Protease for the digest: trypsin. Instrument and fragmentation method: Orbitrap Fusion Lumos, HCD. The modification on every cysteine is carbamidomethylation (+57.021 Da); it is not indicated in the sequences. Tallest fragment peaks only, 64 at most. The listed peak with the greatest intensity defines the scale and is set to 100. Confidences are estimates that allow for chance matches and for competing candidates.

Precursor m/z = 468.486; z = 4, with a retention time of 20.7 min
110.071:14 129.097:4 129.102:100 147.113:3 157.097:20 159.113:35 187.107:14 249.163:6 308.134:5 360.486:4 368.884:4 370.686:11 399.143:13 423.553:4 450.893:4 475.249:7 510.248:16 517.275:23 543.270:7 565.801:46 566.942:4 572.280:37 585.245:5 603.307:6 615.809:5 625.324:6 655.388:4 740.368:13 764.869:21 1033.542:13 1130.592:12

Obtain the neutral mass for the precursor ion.
The m/z less the proton mass (1.00728), all multiplied by 4, is 1869.915 Da.

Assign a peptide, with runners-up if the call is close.
GVSVTCHPPPVHQAQEK
ID confidence: 0.99
Competing matches: none in contention

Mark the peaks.
- 110.071: imm(H)
- 129.102: a2+
- 147.113: y1+
- 157.097: b2+
- 159.113: internal-VS-CO
- 187.107: internal-VS
- 370.686: y6++
- 399.143: internal-TCH
- 475.249: y4+
- 510.248: y13+++
- 517.275: y9++
- 543.270: y14+++
- 565.801: y10++
- 572.280: y15+++
- 603.307: y5+
- 625.324: y11-H2O++
- 740.368: y6+
- 764.869: y13++
- 1033.542: y9+
- 1130.592: y10+

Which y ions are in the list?
y1, y4, y5, y6, y9, y10, y13, y14 and y15.

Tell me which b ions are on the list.
b2.

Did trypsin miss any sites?
Zero missed sites.

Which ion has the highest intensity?
That peak, m/z 129.102, is a2+: the first 2 residues (GV), charge 1+, minus CO.